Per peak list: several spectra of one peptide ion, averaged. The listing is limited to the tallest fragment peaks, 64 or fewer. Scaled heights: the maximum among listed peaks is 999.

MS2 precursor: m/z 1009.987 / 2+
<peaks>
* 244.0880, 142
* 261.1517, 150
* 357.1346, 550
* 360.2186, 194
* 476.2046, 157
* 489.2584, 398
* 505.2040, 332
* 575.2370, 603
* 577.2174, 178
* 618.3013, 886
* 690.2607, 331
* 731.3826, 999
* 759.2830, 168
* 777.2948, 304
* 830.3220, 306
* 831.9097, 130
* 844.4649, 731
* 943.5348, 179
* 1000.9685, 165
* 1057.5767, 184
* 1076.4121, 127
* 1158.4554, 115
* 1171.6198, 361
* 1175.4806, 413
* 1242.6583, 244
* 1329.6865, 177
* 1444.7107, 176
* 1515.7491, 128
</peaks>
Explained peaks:
244.0880 → internal-DQ
261.1517 → y2+
357.1346 → b3+
360.2186 → y3+
489.2584 → y4+
575.2370 → b5+
618.3013 → y5+
690.2607 → b6+
731.3826 → y6+
759.2830 → b7-H2O+
777.2948 → b7+
830.3220 → b8-H2O+
831.9097 → y15++
844.4649 → y7+
943.5348 → y8+
1000.9685 → prec-H2O++
1057.5767 → y9+
1076.4121 → b10+
1158.4554 → b11-NH3+
1171.6198 → y10+
1175.4806 → b11+
1242.6583 → y11+
1329.6865 → y12+
1444.7107 → y13+
1515.7491 → y14+
Possible peptides:
- (+42.01)-ADQFADSANNVIIEEVNK: confident
Mods: acetylation on the N-terminus; Formula: C86H135N23O33; Theoretical neutral mass: 2017.9593 Da; Intensity explained: 92%; Cleavages seen: 14 of 17

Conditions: The origin of the sample is Zea mays. The technique used to fragment the peptides was CID.